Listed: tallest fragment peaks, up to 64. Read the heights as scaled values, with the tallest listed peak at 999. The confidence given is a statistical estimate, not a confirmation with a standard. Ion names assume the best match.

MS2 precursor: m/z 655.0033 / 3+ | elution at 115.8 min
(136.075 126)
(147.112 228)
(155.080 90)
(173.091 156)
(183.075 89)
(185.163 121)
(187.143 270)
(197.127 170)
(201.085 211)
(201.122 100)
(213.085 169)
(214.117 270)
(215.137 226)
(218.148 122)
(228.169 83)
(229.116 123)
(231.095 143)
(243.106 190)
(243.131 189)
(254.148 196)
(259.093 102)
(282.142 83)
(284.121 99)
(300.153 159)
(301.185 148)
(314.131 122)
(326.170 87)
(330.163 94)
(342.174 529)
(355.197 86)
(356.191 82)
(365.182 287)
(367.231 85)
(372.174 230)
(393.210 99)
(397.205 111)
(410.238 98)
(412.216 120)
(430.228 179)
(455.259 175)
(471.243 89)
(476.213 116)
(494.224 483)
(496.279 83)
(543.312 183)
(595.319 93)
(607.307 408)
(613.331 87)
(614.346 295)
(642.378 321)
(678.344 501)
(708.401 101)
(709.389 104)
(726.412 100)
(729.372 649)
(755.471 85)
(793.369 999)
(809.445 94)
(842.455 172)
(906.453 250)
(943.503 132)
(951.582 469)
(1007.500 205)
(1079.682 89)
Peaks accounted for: 147.112: y1, 218.148: y2, 365.182: y3, 494.224: y4, 607.307: y5, 678.344: y6, 793.369: y7, 906.453: y8, 1007.500: y9, 214.117: b2, 342.174: b3, 455.259: b4, 613.331: b6, 726.412: b7, 201.122: y2-NH3, 301.185: y3-CH4SO, 430.228: y4-CH4SO, 476.213: y4-H2O, 543.312: y5-CH4SO, 614.346: y6-CH4SO, 729.372: y7-CH4SO, 842.455: y8-CH4SO, 943.503: y9-CH4SO, 595.319: b6-H2O, 708.401: b7-H2O, 709.389: b7-NH3, 809.445: b8-H2O, 187.143: int. TL-CO, 197.127: int. TL-H2O, 213.085: int. TE-H2O, 215.137: int. TL, 229.116: int. LD, 231.095: int. TE, 243.106: int. NQ, 243.131: int. IE, 300.153: int. LDA, 330.163: int. TLD, 356.191: int. NQI
Best match: VNQIGTLTETLDAIEM[Oxidation]AK [probable, 90%]
Modifications: oxidation on M16
Formula: C83H143N21O31S
Theoretical neutral mass: 1961.9980 Da
Mass error: -5.0 ppm
Matched intensity: 71%
Measured neutral mass: 1961.988 Da
Residues the ladder does not order: V1-N2, G5-T6, T8-E9

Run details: The protease used was trypsin. Tandem mass spectra were obtained on Q Exactive Plus by means of HCD fragmentation.